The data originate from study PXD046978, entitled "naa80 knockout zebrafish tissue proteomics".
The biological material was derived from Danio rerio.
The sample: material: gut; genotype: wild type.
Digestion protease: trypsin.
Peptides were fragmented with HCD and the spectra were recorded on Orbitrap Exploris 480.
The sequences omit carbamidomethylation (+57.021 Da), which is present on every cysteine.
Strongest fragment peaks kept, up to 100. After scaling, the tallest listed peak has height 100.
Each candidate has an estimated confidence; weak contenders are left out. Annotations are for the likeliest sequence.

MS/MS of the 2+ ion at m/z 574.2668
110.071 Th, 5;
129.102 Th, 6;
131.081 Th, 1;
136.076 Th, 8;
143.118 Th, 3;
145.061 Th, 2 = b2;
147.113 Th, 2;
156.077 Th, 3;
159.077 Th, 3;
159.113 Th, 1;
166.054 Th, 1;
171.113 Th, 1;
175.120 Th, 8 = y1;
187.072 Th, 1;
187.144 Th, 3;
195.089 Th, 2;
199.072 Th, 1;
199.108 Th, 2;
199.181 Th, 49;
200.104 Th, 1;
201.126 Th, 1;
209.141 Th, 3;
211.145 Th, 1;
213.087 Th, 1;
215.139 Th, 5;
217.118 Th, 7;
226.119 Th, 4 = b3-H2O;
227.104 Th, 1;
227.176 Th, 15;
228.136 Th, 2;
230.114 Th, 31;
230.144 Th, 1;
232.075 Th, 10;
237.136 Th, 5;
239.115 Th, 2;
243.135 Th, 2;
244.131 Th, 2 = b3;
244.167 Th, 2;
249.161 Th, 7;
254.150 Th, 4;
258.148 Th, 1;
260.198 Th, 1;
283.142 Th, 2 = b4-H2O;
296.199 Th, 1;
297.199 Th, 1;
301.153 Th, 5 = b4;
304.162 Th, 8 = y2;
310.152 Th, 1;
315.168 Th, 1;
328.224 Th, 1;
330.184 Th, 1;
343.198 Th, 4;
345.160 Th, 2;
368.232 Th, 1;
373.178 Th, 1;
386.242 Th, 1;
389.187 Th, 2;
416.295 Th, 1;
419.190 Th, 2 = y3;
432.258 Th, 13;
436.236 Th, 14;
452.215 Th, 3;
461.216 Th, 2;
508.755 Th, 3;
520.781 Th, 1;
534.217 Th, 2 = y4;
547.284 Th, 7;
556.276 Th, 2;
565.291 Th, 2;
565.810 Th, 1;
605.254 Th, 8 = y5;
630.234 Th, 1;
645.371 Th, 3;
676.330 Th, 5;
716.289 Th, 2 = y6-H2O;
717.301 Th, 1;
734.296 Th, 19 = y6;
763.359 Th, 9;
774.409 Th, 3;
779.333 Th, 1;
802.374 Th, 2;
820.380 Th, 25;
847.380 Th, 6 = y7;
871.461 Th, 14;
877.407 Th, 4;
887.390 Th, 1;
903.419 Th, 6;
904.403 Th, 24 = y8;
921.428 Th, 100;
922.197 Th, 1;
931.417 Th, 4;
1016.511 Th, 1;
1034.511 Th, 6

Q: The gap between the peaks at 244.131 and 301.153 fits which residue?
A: Gap 57.022: glycine (G), residue mass 57.021.

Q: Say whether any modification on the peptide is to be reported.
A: No, nothing to report.

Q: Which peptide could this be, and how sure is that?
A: GSVGIEADDER - confident, 99%

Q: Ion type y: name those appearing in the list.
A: y1, y2, y3, y4, y5, y6, y7 and y8.

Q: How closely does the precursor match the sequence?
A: The m/z should be 574.2649 in theory, so the error is +3.3 ppm.